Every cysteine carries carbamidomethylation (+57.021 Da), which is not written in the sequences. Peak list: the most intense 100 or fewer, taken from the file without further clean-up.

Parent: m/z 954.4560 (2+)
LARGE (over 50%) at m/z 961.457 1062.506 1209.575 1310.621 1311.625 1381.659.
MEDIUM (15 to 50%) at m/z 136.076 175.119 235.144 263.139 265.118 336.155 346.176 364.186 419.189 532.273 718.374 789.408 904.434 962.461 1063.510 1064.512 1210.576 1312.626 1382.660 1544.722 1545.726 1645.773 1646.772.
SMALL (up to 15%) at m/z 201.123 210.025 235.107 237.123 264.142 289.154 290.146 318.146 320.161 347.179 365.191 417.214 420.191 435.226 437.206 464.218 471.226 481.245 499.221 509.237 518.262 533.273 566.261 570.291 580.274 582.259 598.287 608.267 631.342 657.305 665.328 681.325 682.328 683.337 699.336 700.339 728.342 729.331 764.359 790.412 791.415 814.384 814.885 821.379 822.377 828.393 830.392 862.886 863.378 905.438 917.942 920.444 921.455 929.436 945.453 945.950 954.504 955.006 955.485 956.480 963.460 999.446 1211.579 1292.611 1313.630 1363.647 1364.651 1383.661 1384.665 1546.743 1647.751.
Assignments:
- y12, 1310.621
- y10, 1062.506
- y9, 961.457
- y11, 1209.575
- y12 13C, 1311.625
- y13, 1381.659
- y10 13C, 1063.510
- b2, 263.139
- y11 13C, 1210.576
- y13 13C, 1382.660
- a2, 235.144
- y9 13C, 962.461
- b3, 364.186
- b3-H2O, 346.176
- y7, 789.408
- immonium Y, 136.076
- y12 13C2, 1312.626
- y3, 419.189
- y14, 1544.722
- int TYA, 336.155
- y15 13C, 1646.772
- y4, 532.273
- y15, 1645.773
- y1, 175.119
- y14 13C, 1545.726
- int TY, 265.118
- y10 13C2, 1064.512
- y8, 904.434
- y6, 718.374
- y13 13C2, 1383.661
- y11 13C2, 1211.579
- int TY-CO, 237.123
- b4-H2O, 509.237
- y2, 290.146
- y7 13C, 790.412
- y9 13C2, 963.460
- y13-H2O 2+, 682.328
- b6-H2O, 681.325
- b5, 598.287
- int VTYA, 435.226
- y13-H2O, 1363.647
- b7-H2O, 828.393
- y15-H2O 2+ 13C, 814.885
- b3 13C, 365.191
- b5-H2O, 580.274
- y12-H2O, 1292.611
- y15-H2O 2+, 814.384
- int TYA-H2O, 318.146
- a5, 570.291
- y8 13C, 905.438
- precursor-H2O 2+ 13C, 945.950
- y12 13C3, 1313.630
- y14-NH3 2+, 764.359
- precursor-H2O 2+, 945.453
- int TYAT, 437.206
- int VT, 201.123
- y13-H2O 13C, 1364.651
- y5, 631.342
- b3-H2O 13C, 347.179
- int ATF, 320.161
- y3 13C, 420.191
- b8-H2O, 929.436
- y13 13C3, 1384.665
- y4 13C, 533.273
- int YA, 235.107
- b2 13C, 264.142
- b6, 699.336
- y7 13C2, 791.415
Best candidate: YVTYATFTGDASVLEDR
Conf.: 0.99
Competing matches: none in contention
Mods: none | Calculated mass: 1906.8949 Da | Bond coverage: 15 of 16 | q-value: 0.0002 | Source protein: C-phycocyanin beta subunit (cpcB, Q54714) | Taxon: Synechocystis sp. | Observed mass: 1906.897 Da | Stretches of unproven order: Y1-V2

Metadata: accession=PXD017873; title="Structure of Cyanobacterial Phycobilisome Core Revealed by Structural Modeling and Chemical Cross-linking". Sample from Synechocystis sp. PCC 6803 substr. GT-S. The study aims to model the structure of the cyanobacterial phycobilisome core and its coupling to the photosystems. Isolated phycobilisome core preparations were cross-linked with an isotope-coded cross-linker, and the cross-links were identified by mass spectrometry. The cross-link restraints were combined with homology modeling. The peptides result from digestion with trypsin. MS/MS acquired on Q Exactive HF.